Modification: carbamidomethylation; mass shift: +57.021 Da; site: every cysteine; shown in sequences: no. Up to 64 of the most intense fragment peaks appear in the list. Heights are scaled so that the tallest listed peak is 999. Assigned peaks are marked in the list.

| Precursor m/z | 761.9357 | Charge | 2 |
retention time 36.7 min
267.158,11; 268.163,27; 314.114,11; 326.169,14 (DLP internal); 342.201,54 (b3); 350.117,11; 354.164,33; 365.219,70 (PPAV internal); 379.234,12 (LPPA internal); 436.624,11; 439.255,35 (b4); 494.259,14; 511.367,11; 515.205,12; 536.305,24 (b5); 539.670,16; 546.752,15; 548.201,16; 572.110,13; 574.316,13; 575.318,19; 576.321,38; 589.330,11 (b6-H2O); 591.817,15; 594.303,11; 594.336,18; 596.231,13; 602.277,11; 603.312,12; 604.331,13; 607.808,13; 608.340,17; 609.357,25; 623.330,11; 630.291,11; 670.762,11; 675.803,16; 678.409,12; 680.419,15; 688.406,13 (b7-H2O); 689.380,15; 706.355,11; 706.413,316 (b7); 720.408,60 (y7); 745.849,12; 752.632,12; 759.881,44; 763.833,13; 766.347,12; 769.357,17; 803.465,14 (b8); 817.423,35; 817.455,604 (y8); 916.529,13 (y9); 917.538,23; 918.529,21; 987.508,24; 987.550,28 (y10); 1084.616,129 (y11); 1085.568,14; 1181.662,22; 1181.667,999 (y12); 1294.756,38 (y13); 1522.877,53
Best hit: IDLPPAVPPPPNAPK
Estimated probability: 0.90
Theoretical neutral mass: 1521.8555 Da | Explained intensity: 75% | Bond coverage: 7 of 14 | Precursor neutral mass: 1521.857 Da

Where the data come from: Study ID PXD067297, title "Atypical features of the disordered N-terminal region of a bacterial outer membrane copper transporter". Sample species: Caulobacter vibrioides NA1000. Conditions of this sample: strain: NA1000; medium: PYE. Proteins were digested with trypsin. The peptides were measured on timsTOF Pro.